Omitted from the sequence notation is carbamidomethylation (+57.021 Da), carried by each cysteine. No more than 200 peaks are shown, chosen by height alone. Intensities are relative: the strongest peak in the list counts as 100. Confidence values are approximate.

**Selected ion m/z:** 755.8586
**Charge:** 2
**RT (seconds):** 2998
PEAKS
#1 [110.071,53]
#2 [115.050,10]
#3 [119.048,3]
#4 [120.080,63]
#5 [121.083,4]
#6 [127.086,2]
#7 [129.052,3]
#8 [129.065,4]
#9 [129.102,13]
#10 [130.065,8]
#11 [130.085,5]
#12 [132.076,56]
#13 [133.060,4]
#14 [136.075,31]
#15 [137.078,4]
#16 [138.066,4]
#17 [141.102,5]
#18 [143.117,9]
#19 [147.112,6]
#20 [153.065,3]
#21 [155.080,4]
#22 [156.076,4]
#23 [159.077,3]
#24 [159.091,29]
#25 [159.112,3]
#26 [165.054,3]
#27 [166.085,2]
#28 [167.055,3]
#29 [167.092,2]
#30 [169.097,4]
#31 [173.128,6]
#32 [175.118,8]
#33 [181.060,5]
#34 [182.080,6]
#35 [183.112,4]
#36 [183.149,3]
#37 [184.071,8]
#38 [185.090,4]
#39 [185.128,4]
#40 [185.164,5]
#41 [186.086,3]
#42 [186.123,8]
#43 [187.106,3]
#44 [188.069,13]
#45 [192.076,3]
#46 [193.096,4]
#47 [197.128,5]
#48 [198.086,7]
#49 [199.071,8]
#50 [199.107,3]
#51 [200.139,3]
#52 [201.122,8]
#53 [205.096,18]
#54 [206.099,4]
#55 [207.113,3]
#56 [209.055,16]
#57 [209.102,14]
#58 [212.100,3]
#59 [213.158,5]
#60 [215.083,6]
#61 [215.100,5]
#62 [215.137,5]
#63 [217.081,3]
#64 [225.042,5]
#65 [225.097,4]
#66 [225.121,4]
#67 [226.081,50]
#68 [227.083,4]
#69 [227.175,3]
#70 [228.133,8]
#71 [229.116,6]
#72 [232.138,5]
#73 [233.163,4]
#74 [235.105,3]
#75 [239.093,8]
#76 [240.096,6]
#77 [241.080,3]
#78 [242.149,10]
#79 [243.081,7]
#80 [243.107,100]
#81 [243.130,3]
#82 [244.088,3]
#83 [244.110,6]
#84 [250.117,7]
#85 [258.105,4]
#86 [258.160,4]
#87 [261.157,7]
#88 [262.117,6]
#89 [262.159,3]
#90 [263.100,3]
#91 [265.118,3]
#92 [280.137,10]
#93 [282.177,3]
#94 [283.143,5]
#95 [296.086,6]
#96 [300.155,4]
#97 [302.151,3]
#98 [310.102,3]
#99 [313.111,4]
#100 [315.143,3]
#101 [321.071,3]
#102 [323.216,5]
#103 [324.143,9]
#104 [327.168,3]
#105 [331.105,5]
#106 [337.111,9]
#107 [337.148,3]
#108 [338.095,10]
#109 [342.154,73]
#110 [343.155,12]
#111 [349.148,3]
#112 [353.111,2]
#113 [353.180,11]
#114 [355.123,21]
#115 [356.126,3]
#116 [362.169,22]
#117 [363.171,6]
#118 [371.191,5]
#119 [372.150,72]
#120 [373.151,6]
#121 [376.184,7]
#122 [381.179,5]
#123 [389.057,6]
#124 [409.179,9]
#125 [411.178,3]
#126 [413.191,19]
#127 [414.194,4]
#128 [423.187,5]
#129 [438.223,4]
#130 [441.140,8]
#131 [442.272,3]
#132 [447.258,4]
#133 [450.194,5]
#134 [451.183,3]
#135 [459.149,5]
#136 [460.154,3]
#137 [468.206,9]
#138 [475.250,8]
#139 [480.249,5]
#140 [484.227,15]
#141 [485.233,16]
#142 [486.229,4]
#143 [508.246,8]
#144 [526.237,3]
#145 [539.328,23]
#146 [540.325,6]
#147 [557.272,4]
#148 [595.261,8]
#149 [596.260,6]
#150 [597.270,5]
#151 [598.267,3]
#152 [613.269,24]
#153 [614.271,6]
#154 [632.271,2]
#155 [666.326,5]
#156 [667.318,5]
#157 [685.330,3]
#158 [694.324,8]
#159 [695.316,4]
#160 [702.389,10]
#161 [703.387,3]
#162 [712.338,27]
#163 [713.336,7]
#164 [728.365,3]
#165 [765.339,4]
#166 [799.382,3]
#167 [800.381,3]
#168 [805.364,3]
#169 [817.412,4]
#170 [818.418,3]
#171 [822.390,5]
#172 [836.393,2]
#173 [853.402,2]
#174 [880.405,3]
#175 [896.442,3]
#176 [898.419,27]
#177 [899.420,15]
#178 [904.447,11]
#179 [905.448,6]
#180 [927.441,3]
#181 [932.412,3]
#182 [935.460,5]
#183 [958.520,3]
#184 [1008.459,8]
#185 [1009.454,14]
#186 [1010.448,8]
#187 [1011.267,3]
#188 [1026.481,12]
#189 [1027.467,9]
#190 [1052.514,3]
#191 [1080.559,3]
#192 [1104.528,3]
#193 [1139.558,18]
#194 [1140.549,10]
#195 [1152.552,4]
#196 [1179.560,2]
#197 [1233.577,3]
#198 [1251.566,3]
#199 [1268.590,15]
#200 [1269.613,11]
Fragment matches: 110.071 immonium H, 159.091 immonium W, 201.122 int(VE-CO), 205.096 y1, 206.099 y1 iso1, 209.102 int(AH), 225.097 b2-H2O, 226.081 b2-NH3, 227.083 b2-NH3 iso1, 229.116 int(VE), 240.096 int(QE-H2O), 242.149 int(LQ), 243.107 b2, 244.110 b2 iso1, 258.105 int(QE), 280.137 int(AAH), 300.155 int(VEA), 315.143 int(QW), 324.143 y2-H2O, 342.154 y2, 343.155 y2 iso1, 353.180 int(QEL-H2O), 355.123 b3-NH3, 356.126 b3-NH3 iso1, 371.191 int(QEL), 372.150 b3, 373.151 b3 iso1, 409.179 int(EAAH), 413.191 y3, 414.194 y3 iso1, 468.206 b4-NH3, 484.227 y4, 485.233 b4, 486.229 int(WVEA), 557.272 int(ELQW), 595.261 y5-H2O, 613.269 y5, 614.271 y5 iso1, 694.324 y6-H2O, 712.338 y6, 713.336 y6 iso1, 880.405 y7-H2O, 898.419 y7, 899.420 y7 iso1, 1008.459 y8-H2O, 1026.481 y8, 1139.558 y9, 1251.566 y10-NH3, 1268.590 y10
Ranked matches:
- NQELQWVEAAHW, 99%
Modified residues: none
Elemental formula: C69H95N19O20
Calculated mass: 1509.7001 Da
Precursor error: +1.7 ppm
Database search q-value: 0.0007
Termini: one end was not made by the enzyme

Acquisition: Sample details: material: lung. The protease used was trypsin. Fragmentation method: HCD.